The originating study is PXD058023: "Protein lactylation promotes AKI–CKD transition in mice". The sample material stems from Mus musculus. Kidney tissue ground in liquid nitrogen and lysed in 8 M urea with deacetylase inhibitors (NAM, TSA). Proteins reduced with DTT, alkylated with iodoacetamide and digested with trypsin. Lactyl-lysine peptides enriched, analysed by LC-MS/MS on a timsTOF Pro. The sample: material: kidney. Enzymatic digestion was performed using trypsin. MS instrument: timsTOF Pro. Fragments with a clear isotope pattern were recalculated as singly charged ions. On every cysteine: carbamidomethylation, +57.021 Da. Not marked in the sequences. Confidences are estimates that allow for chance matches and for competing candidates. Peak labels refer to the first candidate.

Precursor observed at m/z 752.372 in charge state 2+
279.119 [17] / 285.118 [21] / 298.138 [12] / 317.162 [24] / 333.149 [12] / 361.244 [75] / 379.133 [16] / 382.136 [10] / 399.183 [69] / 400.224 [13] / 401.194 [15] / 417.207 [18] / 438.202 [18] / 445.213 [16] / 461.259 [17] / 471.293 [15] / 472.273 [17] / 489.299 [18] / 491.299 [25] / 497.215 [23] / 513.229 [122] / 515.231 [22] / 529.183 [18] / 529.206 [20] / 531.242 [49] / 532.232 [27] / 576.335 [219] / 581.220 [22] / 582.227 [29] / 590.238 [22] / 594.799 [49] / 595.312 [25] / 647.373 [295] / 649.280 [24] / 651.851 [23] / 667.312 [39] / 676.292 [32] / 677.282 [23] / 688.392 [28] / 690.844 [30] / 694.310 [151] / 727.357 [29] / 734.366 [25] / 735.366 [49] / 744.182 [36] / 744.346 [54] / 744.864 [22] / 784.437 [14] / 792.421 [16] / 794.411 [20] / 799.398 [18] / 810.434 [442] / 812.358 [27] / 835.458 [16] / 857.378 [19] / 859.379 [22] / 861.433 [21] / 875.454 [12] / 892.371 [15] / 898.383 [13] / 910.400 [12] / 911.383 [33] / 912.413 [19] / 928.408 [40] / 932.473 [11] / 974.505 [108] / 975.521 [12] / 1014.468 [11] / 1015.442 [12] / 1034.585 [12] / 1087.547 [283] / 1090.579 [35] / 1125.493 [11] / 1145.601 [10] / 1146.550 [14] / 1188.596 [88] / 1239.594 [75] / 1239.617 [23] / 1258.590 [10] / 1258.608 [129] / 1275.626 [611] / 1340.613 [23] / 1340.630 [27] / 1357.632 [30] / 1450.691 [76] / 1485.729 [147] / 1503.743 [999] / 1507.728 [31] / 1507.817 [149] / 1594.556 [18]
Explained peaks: y2 at 361.244, y3 at 489.299, y4 at 576.335, y5 at 647.373, y6 at 810.434, y8 at 1087.547, y9 at 1188.596, y9++ at 594.799, y10 at 1275.626, b5 at 531.242, b6 at 694.310, b7 at 857.378, b8 at 928.408, b9 at 1015.442, b11 at 1357.632, y3-H2O at 471.293, y3-NH3 at 472.273, y6-H2O at 792.421, y10-NH3 at 1258.590, b3-H2O at 298.138, b4-H2O at 399.183, b5-H2O at 513.229, b6-H2O at 676.292, b6-NH3 at 677.282, b8-H2O at 910.400, b8-NH3 at 911.383, b10-H2O at 1125.493, b11-NH3 at 1340.613, precursor at 1503.743
Interpretation: DISTNYYASQK[+86.0368]K, probability 0.90
Bonds covered: 10 of 11; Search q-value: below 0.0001; Taxon: Mus musculus